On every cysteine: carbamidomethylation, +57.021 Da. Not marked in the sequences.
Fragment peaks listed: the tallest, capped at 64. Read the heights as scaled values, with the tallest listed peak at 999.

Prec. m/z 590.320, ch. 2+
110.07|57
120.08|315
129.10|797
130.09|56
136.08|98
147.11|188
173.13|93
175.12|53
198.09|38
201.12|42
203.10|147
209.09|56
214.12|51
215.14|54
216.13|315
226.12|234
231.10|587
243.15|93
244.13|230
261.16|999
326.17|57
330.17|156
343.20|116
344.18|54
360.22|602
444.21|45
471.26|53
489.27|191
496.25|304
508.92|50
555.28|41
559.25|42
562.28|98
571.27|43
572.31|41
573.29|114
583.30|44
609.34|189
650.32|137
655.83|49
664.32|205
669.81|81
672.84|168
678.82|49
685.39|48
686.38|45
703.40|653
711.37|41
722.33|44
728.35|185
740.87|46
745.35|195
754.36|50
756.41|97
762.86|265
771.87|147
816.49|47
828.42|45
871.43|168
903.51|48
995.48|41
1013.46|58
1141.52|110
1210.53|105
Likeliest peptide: FQ(+0.98)SLLTEVNK (98%)
Mods: deamidation on Q2
Intensity explained: 50%
Cleavages seen: 7 of 9
Fragment matches:
F immonium 120.08
y_1-H2O 129.10
y_1-NH3 130.09
y_1 147.11
y_2-H2O 243.15
y_2-NH3 244.13
y_2 261.16
internal-LTE-H2O 326.17
internal-Q(+0.98)SL 330.17
y_3-NH3 343.20
internal-LTE 344.18
y_3 360.22
internal-TEVN 444.21
y_4-H2O 471.26
y_4 489.27
b_5-H2O 572.31
b_5-NH3 573.29
y_6-H2O 685.39
y_6-NH3 686.38
y_6 703.40
y_7 816.49
y_8 903.51

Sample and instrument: This sample is of Homo sapiens origin. Dissociation method: HCD.